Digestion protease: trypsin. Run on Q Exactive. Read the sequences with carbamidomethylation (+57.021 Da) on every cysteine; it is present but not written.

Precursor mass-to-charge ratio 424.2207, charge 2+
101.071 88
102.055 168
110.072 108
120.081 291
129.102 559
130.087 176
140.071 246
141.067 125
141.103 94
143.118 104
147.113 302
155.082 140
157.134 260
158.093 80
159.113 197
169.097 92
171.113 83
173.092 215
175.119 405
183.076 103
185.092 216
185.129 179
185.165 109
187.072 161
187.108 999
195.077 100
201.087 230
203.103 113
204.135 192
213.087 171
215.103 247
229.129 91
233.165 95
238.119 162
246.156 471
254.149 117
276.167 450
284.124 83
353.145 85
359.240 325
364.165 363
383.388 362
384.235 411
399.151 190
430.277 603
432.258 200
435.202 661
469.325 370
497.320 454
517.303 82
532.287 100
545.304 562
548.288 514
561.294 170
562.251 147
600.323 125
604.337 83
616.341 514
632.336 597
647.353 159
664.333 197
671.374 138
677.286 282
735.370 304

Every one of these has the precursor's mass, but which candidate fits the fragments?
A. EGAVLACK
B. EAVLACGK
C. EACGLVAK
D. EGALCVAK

The answer is B, EAVLACGK.

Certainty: 99%
Fragment assignments: a1 = 102.055 | y1-H2O = 129.102 | y1-NH3 = 130.087 | y1 = 147.113 | a2 = 173.092 | b2-H2O = 183.076 | y2-NH3 = 187.108 | b2 = 201.087 | y2 = 204.135 | y3 = 364.165 | y4 = 435.202 | y5 = 548.288 | y6 = 647.353